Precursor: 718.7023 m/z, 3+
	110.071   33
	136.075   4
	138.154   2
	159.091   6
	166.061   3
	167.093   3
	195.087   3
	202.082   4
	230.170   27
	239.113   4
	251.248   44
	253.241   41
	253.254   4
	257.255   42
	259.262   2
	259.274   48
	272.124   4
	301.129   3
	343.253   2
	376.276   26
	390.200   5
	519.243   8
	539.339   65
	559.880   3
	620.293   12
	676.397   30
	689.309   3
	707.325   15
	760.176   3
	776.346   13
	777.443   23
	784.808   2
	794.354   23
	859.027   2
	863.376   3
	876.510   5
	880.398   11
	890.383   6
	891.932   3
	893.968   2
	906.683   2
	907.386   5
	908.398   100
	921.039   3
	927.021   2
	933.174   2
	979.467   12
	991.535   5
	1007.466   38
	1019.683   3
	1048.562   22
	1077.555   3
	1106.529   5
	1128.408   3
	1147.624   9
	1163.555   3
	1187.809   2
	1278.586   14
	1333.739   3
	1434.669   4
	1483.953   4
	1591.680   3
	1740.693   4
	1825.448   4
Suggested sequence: [+229.1629]-C[+57.0215]ETSSNVVGDVTHYK[+229.1629] - 99%
Monoisotopic mass: 2153.0829 Da; Precursor error: +1.0 ppm; Share of listed intensity explained: 67%; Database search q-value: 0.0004; Protein match: Uncharacterized protein (MGAL_10B061575, A0A8B6EA84); Position in protein: 93-107; Protein's organism: Mytilus galloprovincialis; Stretches of unproven order: none
Fragment assignments: 908.398 -> b6; 539.339 -> y2; 1007.466 -> b7; 110.071 -> immonium H; 676.397 -> y3; 230.170 -> tag ion; 376.276 -> y1; 794.354 -> b5; 777.443 -> y4; 1048.562 -> y7; 707.325 -> b4; 1278.586 -> b10; 776.346 -> b5-H2O; 620.293 -> b3; 979.467 -> a7; 880.398 -> a6; 1147.624 -> y8; 519.243 -> b2; 890.383 -> b6-H2O; 1106.529 -> b8; 390.200 -> b1; 991.535 -> y6; 876.510 -> y5; 272.124 -> int VGD; 136.075 -> immonium Y; 202.082 -> int SN; 239.113 -> int TH; 689.309 -> b4-H2O; 301.129 -> int HY; 1077.555 -> parent++; 1163.555 -> b9

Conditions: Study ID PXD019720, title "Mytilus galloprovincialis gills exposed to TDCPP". The specimen is from Mytilus galloprovincialis. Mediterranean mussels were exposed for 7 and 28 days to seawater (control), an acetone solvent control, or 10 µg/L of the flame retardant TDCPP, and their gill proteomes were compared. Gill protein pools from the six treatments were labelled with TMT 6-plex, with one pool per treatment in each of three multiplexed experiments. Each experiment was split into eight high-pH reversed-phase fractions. Sample conditions: run type: fraction series; material: gills; mixed conditions: control, solvent control (acetone) and TDCPP 10 µg/L at 7 and 28 days; extract: high pH reversed-phase peptide fraction; fraction: fraction 5. Digest: trypsin. Tandem mass spectra were obtained on LTQ Orbitrap Elite.